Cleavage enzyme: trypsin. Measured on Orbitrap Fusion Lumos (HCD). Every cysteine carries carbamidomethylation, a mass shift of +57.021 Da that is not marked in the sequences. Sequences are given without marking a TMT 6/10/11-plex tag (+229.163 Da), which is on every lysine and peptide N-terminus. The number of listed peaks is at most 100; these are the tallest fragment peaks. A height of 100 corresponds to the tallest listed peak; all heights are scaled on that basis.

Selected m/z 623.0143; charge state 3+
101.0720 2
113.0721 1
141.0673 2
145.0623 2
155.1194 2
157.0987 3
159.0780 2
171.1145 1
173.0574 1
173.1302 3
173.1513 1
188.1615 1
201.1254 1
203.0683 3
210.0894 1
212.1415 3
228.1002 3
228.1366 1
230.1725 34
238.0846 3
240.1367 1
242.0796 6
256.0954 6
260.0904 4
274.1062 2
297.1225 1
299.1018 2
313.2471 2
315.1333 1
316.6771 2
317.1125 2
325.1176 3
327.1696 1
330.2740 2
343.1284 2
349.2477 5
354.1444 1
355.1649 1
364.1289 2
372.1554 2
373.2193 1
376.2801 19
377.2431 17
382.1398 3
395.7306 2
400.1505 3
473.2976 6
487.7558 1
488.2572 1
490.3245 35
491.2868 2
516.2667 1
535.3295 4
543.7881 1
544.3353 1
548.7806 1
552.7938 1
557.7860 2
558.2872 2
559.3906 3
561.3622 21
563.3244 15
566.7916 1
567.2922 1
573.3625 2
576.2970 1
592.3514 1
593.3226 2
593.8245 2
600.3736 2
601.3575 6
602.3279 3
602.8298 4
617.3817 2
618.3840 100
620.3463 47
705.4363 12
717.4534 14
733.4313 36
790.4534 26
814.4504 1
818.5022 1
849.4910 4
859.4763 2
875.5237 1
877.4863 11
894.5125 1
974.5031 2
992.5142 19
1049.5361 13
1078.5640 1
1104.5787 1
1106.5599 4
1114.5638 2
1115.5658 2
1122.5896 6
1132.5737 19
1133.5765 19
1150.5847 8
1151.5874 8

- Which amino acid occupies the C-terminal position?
  Lysine (K)

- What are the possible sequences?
  1) FWGLGSDGTVGANK (99%)

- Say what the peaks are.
  376.2801  y1
490.3245  y2
561.3622  y3
618.3840  y4
717.4534  y5
818.5022  y6
875.5237  y7
377.2431  b1
563.3244  b2
620.3463  b3
733.4313  b4
790.4534  b5
877.4863  b6
992.5142  b7
1049.5361  b8
1150.5847  b9
473.2976  y2-NH3
544.3353  y3-NH3
600.3736  y4-H2O
601.3575  y4-NH3
859.4763  b6-H2O
974.5031  b7-H2O
1132.5737  b9-H2O
349.2477  a1
535.3295  a2
592.3514  a3
705.4363  a4
849.4910  a6
1122.5896  a9
141.0673  int(GT-H2O)
145.0623  int(GS)
157.0987  int(VG)
159.0780  int(GT)
171.1145  int(GL)
173.0574  int(DG)
173.1302  int(TV-CO)
201.1254  int(TV)
203.0683  int(SD)
228.1366  int(GLG)
242.0796  int(GSD-H2O)
256.0954  int(DGT-H2O)
260.0904  int(GSD)
274.1062  int(DGT)
317.1125  int(GSDG)
230.1725  cleaved tag
1133.5765  b9-H2O M+1
1151.5874  b9 M+1

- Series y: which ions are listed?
  y1, y2, y3, y4, y5, y6 and y7.

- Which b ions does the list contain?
  b1, b2, b3, b4, b5, b6, b7, b8 and b9.

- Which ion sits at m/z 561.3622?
  m/z 561.3622 is assigned as y3, that is, the last 3 residues (ANK), charge 1+.

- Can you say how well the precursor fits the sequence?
  We calculate m/z 623.0087, so the error is +9.1 ppm.